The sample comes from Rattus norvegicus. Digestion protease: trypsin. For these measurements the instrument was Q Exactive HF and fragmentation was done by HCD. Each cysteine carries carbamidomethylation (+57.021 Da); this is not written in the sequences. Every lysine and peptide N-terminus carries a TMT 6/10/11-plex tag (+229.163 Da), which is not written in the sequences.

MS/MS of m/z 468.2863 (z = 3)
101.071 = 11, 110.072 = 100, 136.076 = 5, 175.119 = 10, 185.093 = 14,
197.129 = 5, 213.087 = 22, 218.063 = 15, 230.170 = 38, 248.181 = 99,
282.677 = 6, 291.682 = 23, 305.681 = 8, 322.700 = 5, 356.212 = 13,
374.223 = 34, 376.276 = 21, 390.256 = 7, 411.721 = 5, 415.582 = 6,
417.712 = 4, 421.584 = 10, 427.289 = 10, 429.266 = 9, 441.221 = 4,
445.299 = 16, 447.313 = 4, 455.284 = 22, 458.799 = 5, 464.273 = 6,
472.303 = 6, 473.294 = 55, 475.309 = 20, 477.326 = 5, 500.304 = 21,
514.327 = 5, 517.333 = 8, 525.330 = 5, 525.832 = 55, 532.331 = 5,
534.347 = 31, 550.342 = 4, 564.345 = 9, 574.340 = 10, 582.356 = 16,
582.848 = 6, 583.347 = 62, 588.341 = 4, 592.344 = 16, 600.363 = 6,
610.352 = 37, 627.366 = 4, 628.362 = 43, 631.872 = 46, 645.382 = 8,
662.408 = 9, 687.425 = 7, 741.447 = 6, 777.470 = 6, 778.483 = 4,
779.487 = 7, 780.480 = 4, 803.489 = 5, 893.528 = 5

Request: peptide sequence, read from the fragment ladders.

In neutral form, the 3+ precursor at m/z 468.2863 has a mass of 1401.837 Da.

With water plus a proton (19.018) as the starting point, the y ladder from the C-terminus reads:
y1 376.276: +357.258 = K(+229.16)
y2 477.326: +101.050 = T
y3 534.347: +57.021 = G
y4 662.408: +128.061 = Q
From: last y ion; to: whole peptide (MH+); difference: 740.44 = a gap, not read here

From the N-terminus, the b series, with one proton (1.007) as its origin:
b? 429.266: +428.259 = a mass that would fit A + Q, after taking off the terminal +229.16
b? 500.304: +71.038 = A
b? 628.362: +128.058 = Q
b? 741.447: +113.085 = L/I

These steps get as far as (428.259 Da)AQLQGTK, leaving the gaps open. L stands for leucine or isoleucine, which have the same mass.

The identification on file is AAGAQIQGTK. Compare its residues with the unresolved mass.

- [+229.1629]-AAG: calculated 428.259, observed 428.259
Calculated mass 1401.835 Da; observed 1401.837 Da.

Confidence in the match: 0.99
Marked peaks: b5 at 628.362; tag ion at 230.170; b5-H2O at 610.352; y3 at 534.347; b4 at 500.304; y1 at 376.276; imm. Q at 101.071; b3 at 429.266; y4 at 662.408; y4-NH3 at 645.382; b6 at 741.447; y2 at 477.326; y4-H2O^2 at 322.700